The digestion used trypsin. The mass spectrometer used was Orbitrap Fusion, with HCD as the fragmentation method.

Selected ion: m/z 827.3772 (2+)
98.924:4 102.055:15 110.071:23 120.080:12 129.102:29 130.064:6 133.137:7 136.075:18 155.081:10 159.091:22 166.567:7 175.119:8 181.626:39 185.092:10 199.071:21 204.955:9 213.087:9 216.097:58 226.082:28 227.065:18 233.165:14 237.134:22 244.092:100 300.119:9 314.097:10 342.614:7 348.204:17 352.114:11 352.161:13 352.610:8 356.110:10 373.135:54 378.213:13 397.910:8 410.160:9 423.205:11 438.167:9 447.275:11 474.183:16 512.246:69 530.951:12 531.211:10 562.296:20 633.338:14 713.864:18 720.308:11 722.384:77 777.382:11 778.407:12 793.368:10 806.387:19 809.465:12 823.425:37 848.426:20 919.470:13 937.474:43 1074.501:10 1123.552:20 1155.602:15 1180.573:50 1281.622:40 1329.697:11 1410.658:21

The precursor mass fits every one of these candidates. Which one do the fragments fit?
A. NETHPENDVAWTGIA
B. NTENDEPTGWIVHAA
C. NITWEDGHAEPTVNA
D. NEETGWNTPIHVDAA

Best fit: D

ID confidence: confident, 99%
Assignments:
y5 512.246
y7 722.384
y8 823.425
y9 937.474
y10 1123.552
y11 1180.573
y12 1281.622
y13 1410.658
b2 244.092
b3 373.135
b4 474.183
y9-H2O 919.470
b2-H2O 226.082
b2-NH3 227.065
b3-NH3 356.110
a2 216.097
int(HV) 237.134
int(PIH) 348.204
int(HVD) 352.161
int(PIHVD) 562.296
int(PIHVDA) 633.338
imm. E 102.055
imm. H 110.071
imm. W 159.091